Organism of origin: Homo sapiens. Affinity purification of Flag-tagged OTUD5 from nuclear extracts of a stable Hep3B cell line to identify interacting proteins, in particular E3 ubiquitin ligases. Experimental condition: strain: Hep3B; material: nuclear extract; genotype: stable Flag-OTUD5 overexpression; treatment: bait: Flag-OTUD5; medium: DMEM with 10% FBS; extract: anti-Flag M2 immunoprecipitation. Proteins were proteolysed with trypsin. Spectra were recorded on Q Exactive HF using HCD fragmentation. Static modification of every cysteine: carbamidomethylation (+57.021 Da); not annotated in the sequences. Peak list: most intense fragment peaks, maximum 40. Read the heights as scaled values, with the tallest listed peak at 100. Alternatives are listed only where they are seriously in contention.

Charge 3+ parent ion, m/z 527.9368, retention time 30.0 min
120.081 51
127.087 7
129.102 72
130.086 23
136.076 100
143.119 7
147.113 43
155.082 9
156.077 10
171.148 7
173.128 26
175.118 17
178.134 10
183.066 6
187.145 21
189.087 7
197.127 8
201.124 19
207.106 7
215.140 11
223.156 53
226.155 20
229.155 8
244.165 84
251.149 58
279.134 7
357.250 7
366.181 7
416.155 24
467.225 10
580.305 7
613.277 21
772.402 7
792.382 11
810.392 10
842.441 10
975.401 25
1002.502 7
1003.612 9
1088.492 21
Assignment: HLDTLTEHYDIPK (0.99)
Calculated monoisotopic mass: 1580.7835 Da
Precursor error: +3.2 ppm
Bonds covered: 8 of 12
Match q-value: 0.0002
Protein match: Protein FAM32A (FAM32A, Q9Y421)
Location: 95-107
Protein's organism: Homo sapiens
Neutral mass: 1580.789 Da
Order not fixed by the main ion series: H1-L2, T6-E7, H8-D10
Annotated peaks:
* 129.102 = y1-H2O
* 130.086 = y1-NH3
* 136.076 = imm Y
* 147.113 = y1
* 187.145 = int. TL-CO
* 197.127 = int. TL-H2O
* 215.140 = int. TL
* 223.156 = a2
* 226.155 = y2-H2O
* 244.165 = y2
* 251.149 = b2
* 357.250 = y3
* 366.181 = b3
* 416.155 = int. HYD
* 467.225 = b4
* 580.305 = b5
* 613.277 = b10^2
* 772.402 = y6
* 792.382 = b7-H2O
* 810.392 = b7
* 1002.502 = y8